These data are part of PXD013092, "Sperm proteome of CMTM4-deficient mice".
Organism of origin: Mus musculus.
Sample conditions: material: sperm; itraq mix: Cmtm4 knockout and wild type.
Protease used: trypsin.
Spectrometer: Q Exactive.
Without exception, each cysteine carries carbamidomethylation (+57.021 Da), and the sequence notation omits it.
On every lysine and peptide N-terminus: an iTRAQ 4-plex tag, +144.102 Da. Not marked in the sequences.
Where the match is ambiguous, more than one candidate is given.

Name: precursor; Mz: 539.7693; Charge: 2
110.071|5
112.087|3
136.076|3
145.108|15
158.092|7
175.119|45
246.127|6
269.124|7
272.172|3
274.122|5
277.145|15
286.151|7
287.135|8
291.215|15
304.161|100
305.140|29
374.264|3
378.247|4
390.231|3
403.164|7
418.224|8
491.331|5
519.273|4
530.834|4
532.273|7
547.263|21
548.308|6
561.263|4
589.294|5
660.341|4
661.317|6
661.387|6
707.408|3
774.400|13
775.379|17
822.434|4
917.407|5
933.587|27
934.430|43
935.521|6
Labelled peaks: [(112.087, "immonium R-NH3"), (145.108, "tag ion"), (158.092, "y1-NH3"), (175.119, "y1"), (277.145, "a1"), (286.151, "y2-H2O"), (287.135, "y2-NH3"), (304.161, "y2"), (305.140, "b1"), (390.231, "a2"), (418.224, "b2"), (519.273, "a3"), (532.273, "y4"), (547.263, "b3"), (661.317, "y5"), (774.400, "y6"), (775.379, "b5")]
Best match: CIELDER (prob. 99%)
Mods: only the fixed ones | Calculated monoisotopic mass: 1077.5246 Da | Error: -0.6 ppm | Share of listed intensity explained: 63% | Protein match: COP9 signalosome complex subunit 3 (Cops3, O88543) | Order taken from the database: L4-D5